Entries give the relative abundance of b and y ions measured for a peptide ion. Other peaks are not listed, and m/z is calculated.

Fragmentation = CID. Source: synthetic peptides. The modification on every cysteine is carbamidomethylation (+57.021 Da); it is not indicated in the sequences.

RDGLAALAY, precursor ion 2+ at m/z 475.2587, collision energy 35
[182.081,420] = y1; [253.118,310] = y2; [292.661,10] = b6(2+); [349.203,190] = b7(2+); [366.202,70] = y3; [384.722,999] = b8(2+); [437.239,30] = y4; [442.241,20] = b4; [508.277,10] = y5; [513.278,30] = b5
[584.315,110] = b6; [697.399,509] = b7; [768.436,829] = b8

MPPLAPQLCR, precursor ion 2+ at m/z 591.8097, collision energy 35
[229.101,90] = b2; [326.153,60] = b3; [335.150,20] = y2; [439.237,110] = b4; [448.234,10] = y3; [477.763,739] = y8(2+); [510.274,440] = b5; [526.289,889] = y9(2+); [576.292,10] = y4; [673.345,709] = y5
[744.382,270] = y6; [848.470,20] = b8; [857.466,60] = y7; [954.519,999] = y8; [1008.501,10] = b9; [1051.572,60] = y9

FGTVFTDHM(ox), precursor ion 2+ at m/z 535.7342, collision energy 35
[166.053,40] = y1; [205.097,40] = b2; [260.097,30] = y4(2+); [303.112,50] = y2; [306.145,110] = b3; [333.631,30] = y5(2+); [383.165,20] = y6(2+); [405.213,120] = b4; [418.139,90] = y3; [433.689,60] = y7(2+)
[453.211,80] = b8(2+); [462.200,30] = y8(2+); [519.187,280] = y4; [552.282,50] = b5; [653.329,20] = b6; [666.255,999] = y5; [765.324,210] = y6; [768.356,20] = b7; [866.371,100] = y7; [905.415,100] = b8
[923.393,50] = y8

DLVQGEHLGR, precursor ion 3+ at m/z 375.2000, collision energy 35
[229.118,150] = b2; [328.187,50] = b3; [334.677,70] = y6(2+); [390.188,110] = b7(2+); [398.707,260] = y7(2+); [448.241,999] = y8(2+)

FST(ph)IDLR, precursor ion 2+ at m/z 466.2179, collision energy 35
[175.119,50] = y1; [235.108,130] = b2; [258.661,70] = y4(2+); [288.203,999] = y2; [349.168,10] = y5(2+); [392.684,30] = y6(2+); [403.230,480] = y3; [416.122,140] = b3; [516.314,230] = y4; [529.206,50] = b4
[644.233,509] = b5; [697.328,140] = y5; [784.360,90] = y6

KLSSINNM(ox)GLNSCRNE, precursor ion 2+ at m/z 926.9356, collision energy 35
[329.218,49] = b3; [416.250,49] = b4; [418.204,171] = y3; [529.334,244] = b5; [578.235,317] = y4; [605.751,24] = y10(2+); [643.377,195] = b6; [662.772,73] = y11(2+); [665.267,731] = y5; [718.337,24] = b13(2+)
[719.314,49] = y12(2+); [757.420,244] = b7; [762.830,268] = y13(2+); [779.310,950] = y6; [796.388,366] = b14(2+); [806.346,244] = y14(2+); [853.409,926] = b15(2+); [862.888,512] = y15(2+); [892.394,317] = y7; [904.456,292] = b8
[949.416,999] = y8; [961.477,24] = b9; [1074.561,244] = b10; [1096.451,341] = y9; [1188.604,244] = b11; [1210.494,439] = y10; [1275.636,97] = b12; [1324.537,779] = y11; [1435.667,49] = b13; [1437.621,122] = y12
[1524.653,219] = y13; [1611.685,268] = y14; [1724.769,73] = y15

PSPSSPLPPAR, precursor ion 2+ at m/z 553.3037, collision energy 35
[185.092,50] = b2; [343.209,20] = y3; [369.177,60] = b4; [440.262,190] = y4; [456.209,100] = b5; [461.261,999] = y9(2+); [504.777,120] = y10(2+); [650.398,400] = y6; [666.346,60] = b7; [737.430,90] = y7
[763.398,10] = b8; [824.462,40] = y8; [860.451,10] = b9; [921.515,260] = y9; [1008.547,20] = y10

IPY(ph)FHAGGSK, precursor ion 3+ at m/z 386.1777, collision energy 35
[348.188,10] = y4; [369.654,40] = b5(2+); [405.173,10] = b6(2+); [419.225,30] = y5; [473.695,70] = y8(2+); [505.710,10] = b9(2+); [522.221,999] = y9(2+)

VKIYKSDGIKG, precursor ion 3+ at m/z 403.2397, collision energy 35
[204.134,20] = y2; [228.171,100] = b2; [288.653,10] = y6(2+); [317.218,30] = y3; [341.255,30] = b3; [352.701,30] = y7(2+); [360.226,30] = b6(2+); [374.240,60] = y4; [417.740,20] = b7(2+); [434.232,110] = y8(2+)
[489.267,70] = y5; [490.774,999] = y9(2+); [502.792,20] = b9(2+); [504.318,20] = b4; [554.822,220] = y10(2+); [566.840,20] = b10(2+); [576.299,60] = y6; [632.413,30] = b5; [704.394,40] = y7

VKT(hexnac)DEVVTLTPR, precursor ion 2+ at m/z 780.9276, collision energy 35
[228.171,120] = b2; [272.172,300] = y2; [343.713,10] = y6(2+); [373.219,959] = y3; [486.303,250] = y4; [487.756,40] = b7(2+); [532.298,40] = b3; [587.351,999] = y5; [645.345,10] = b10(2+); [647.325,80] = b4
[667.346,80] = y10(2+); [686.420,769] = y6; [693.872,20] = b11(2+); [731.393,40] = y11(2+); [785.488,360] = y7; [875.436,10] = b6; [914.531,509] = y8; [974.504,60] = b7; [1029.557,460] = y9; [1075.552,20] = b8
[1188.636,110] = b9; [1289.683,70] = b10; [1333.685,380] = y10

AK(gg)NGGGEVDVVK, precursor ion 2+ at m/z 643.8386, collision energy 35
[246.181,80] = y2; [300.148,10] = b6(2+); [314.182,260] = b2; [345.250,90] = y3; [373.208,10] = y7(2+); [414.204,20] = b8(2+); [428.225,270] = b3; [430.230,10] = y9(2+); [460.277,170] = y4; [471.717,40] = b9(2+)
[485.247,50] = b4; [487.251,60] = y10(2+); [521.252,30] = b10(2+); [542.268,80] = b5; [559.345,150] = y5; [570.786,210] = b11(2+); [599.290,160] = b6; [608.320,280] = y11(2+); [688.388,70] = y6; [728.332,70] = b7
[745.409,140] = y7; [802.430,220] = y8; [827.401,90] = b8; [859.452,430] = y9; [942.428,100] = b9; [973.495,999] = y10; [1041.496,110] = b10; [1140.564,240] = b11

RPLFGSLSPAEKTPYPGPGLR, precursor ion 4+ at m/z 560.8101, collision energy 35
[221.642,10] = y4(2+); [298.679,230] = y6(2+); [345.224,20] = y3; [386.229,50] = b7(2+); [428.737,20] = y8(2+); [429.745,599] = b8(2+); [442.277,60] = y4; [461.586,949] = y13(3+); [478.272,10] = b9(2+); [490.596,250] = y14(3+)
[494.609,80] = b14(3+); [499.299,50] = y5; [513.790,20] = b10(2+); [514.314,20] = b4; [528.291,30] = y15(3+); [543.309,80] = y10(2+); [548.963,50] = b15(3+); [581.314,20] = b16(3+); [596.352,260] = y6; [600.321,30] = b17(3+)
[607.830,50] = y11(2+); [642.359,20] = b12(2+); [643.349,80] = y12(2+); [658.367,30] = b6; [689.374,10] = b20(3+); [691.875,999] = y13(2+); [692.883,280] = b13(2+); [735.391,180] = y14(2+); [759.415,10] = y7; [771.451,90] = b7
[822.941,290] = b15(2+); [856.468,10] = y8; [858.483,200] = b8; [899.978,20] = b17(2+)